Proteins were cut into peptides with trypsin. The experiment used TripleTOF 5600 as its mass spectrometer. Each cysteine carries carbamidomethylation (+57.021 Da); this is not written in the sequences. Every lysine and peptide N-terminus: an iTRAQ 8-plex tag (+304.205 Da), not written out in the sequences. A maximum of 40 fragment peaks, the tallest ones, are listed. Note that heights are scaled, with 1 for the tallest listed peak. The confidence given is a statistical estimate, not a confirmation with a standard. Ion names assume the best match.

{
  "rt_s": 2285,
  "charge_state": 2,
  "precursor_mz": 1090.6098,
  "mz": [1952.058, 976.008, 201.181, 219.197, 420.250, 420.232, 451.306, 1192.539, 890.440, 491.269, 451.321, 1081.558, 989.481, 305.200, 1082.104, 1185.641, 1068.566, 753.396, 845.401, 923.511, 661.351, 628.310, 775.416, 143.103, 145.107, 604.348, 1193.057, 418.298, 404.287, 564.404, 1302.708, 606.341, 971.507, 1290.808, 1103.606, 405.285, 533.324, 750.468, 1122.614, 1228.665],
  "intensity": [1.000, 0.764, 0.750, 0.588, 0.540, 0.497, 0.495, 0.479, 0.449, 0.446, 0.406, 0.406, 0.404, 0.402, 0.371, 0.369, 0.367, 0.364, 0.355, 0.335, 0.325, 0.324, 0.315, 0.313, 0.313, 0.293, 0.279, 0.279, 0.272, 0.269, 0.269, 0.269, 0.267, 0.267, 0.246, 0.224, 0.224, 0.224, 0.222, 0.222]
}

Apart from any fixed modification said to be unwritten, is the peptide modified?
No modification to report.

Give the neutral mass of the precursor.
2179.205 Da, i.e. (m/z − 1.00728) × 2.

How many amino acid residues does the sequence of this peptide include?
It has 14 residues.

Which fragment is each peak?
451.321 y1
564.404 y2
750.468 y3
1290.808 y8
420.232 b1
491.269 b2
604.348 b3
661.351 b4
775.416 b5
890.440 b6
989.481 b7
1302.708 b10
971.507 b7-H2O
1081.558 p-H2O++
1082.104 p-NH3++

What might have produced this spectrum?
#1 DALGNDVLAEQWLK [confident, 99%]
Looks chimeric with: VSDFGLAQLVSPSSTPNR (2+), giving b3 606.341, b4 753.396, y8 845.401, b6 923.511